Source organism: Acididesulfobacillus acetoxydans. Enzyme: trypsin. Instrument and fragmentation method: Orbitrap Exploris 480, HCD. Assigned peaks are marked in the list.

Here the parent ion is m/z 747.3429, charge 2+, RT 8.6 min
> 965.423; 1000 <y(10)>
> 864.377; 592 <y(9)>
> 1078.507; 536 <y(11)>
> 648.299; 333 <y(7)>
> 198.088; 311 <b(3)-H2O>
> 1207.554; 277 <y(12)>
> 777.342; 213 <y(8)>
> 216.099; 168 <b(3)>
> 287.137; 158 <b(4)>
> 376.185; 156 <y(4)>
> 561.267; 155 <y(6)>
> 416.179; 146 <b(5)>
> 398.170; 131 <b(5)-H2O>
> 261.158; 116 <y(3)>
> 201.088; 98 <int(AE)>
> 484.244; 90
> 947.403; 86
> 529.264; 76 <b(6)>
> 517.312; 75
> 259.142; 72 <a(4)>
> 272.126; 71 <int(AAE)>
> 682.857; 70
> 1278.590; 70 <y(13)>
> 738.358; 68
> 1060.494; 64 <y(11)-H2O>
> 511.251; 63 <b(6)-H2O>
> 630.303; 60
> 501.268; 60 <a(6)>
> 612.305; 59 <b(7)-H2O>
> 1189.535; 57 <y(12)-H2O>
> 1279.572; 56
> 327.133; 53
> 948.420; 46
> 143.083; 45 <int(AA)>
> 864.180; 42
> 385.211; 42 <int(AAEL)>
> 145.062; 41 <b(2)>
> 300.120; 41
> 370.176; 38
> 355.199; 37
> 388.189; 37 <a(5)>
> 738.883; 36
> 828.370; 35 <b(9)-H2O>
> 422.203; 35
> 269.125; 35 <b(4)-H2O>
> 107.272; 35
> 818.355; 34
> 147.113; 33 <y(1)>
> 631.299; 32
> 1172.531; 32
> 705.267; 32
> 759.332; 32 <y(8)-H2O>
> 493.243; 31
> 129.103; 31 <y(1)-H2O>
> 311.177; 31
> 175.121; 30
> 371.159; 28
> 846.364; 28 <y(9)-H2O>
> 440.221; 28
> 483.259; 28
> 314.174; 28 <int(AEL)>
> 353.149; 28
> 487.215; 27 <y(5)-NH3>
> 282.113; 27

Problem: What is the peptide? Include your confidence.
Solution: GSAAELTSESGQN(+0.98)GGK
Chance of being right: 99%
Not ruled out: none

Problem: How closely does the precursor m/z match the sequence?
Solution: Referenced to the computed m/z of 747.3393, the error is +4.8 ppm.

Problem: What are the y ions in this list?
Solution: y1, y3, y4, y6, y7, y8, y9, y10, y11, y12 and y13.